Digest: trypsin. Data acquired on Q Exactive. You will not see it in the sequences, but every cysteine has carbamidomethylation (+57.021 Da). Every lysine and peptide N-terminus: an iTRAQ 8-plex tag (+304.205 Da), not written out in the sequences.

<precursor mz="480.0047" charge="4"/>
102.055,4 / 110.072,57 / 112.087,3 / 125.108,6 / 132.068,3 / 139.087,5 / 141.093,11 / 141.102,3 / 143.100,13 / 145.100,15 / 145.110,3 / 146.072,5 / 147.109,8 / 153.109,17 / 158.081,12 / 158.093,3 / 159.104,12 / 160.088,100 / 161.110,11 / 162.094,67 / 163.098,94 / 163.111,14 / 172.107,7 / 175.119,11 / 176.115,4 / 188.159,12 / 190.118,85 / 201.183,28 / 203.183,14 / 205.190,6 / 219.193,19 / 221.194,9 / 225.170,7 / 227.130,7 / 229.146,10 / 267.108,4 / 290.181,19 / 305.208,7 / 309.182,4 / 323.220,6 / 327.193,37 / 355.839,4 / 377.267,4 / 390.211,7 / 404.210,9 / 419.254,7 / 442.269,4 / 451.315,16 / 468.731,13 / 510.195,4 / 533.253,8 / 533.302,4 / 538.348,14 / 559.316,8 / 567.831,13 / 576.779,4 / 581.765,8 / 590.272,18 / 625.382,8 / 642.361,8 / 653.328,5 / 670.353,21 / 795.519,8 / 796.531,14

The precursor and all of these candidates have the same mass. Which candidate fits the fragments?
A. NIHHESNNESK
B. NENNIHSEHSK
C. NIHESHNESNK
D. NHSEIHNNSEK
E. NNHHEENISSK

Option E.

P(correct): 0.99
Fragment ions:
451.315  y1
538.348  y2
625.382  y3
419.254  b1
533.302  b2
670.353  b3
404.210  b4^2
468.731  b5^2
533.253  b6^2
355.839  b6^3
590.272  b7^2
653.328  b3-NH3
581.765  b7-NH3^2
642.361  a3
510.195  int(HEEN)
102.055  imm. E
110.072  imm. H